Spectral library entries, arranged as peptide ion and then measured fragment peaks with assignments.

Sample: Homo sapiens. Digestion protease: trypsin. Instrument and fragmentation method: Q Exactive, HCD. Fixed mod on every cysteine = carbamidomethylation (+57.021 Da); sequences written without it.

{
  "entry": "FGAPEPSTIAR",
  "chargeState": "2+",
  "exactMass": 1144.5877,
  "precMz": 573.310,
  "masses": [84.045,84.082,86.097,87.056,101.072,102.056,110.073,120.082,129.104,130.067,130.088,136.077,141.104,147.115,159.092,159.117,175.120,177.105,185.167,199.111,205.099,218.153,227.106,276.136,322.693,435.743,451.233,471.265,538.234,547.320,553.305,555.292,564.320,644.380,653.398,762.416,773.431,870.479,981.506,998.538],
  "heights": [80,427,556,65,90,106,196,300,312,74,82,423,49,172,153,51,114,50,135,314,565,60,486,112,244,293,53,45,53,47,52,55,92,999,47,45,120,475,66,67],
  "annotation": ["imm(E-18)","","imm(L/I)","","","imm(E)","","imm(F)","","","","","","","","","y1","a2","","internal PE-28","b2","","internal PE","b3","y6^2","y8^2","","y9^2","","","","","","y6","","","y7","y8","y10-17","y10"]
}
Posterior probability: 99%

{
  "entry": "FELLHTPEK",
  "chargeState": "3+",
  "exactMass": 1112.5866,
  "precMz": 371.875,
  "masses": [84.046,84.082,86.097,88.041,91.058,102.056,110.073,120.082,129.104,130.067,130.088,147.114,159.094,169.135,175.121,179.051,187.112,197.132,199.181,201.125,215.142,219.153,243.138,249.127,272.174,274.122,277.121,285.013,301.191,306.165,355.074,362.708,419.244,421.260,474.262,474.773,495.314,546.296,611.322,645.362],
  "heights": [52,163,460,55,111,63,188,999,193,53,137,220,40,84,83,45,117,80,49,55,99,52,39,121,43,57,65,258,104,63,316,47,43,41,67,55,39,73,43,44],
  "annotation": ["imm(E-18)","imm(K-17)","imm(L/I)","","","imm(E)","imm(H)","imm(F)","y1-18","","y1-17","y1","","","","","y3^2","","","","internal EL-28","","internal EL","a2","","","b2","","","y5^2","","y6^2","","","y4","","","","y5",""]
}
Posterior probability: 99%

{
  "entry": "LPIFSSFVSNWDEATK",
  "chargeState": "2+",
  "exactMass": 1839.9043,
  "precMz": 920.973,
  "masses": [129.103,130.088,136.077,147.115,183.151,191.120,211.147,219.115,258.112,260.200,290.152,324.231,358.225,405.177,448.232,474.336,563.273,637.406,786.397,820.451,864.415,891.458,893.461,935.541,950.434,951.424,1049.512,1144.555,1166.641,1196.559,1197.587,1283.617,1284.591,1370.642,1371.629,1517.675,1630.746,1644.802,1645.837,1781.874],
  "heights": [104,87,221,163,274,999,451,625,87,115,96,100,98,116,86,100,80,164,100,93,81,110,84,81,236,93,157,82,84,134,132,189,87,261,144,282,88,163,95,113],
  "annotation": ["y1-18","y1-17","","y1","a2","","b2","","","","","b3","","","y4","","y5","","","","y15^2","","","","y8","","y9","","","y10","","y11","","y12","","y13","y14","","",""]
}
Posterior probability: 99%

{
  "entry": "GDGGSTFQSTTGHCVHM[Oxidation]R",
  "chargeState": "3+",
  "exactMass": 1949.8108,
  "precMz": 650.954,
  "masses": [173.056,175.122,184.074,230.077,241.095,359.034,429.099,459.221,558.271,569.268,598.651,601.271,616.295,625.295,629.979,630.323,633.298,635.331,635.662,636.653,644.677,645.007,645.325,656.302,656.796,665.305,665.799,706.842,738.819,757.353,757.868,789.361,800.883,832.853,848.426,857.888,889.908,890.393,912.434,1201.506],
  "heights": [241,104,85,104,84,158,89,82,75,116,210,253,78,97,126,120,94,104,999,76,343,469,123,97,228,144,99,132,246,130,102,174,107,99,83,77,119,81,75,88],
  "annotation": ["b2","y1","","b3","","","","y3","y4","y10-64^2","","y10^2","","","","","y11-64^2","","","","","","","","","y11^2","","","y12^2","y13-64^2","","y13^2","","y14^2","","","","","","y10"]
}
Posterior probability: 99%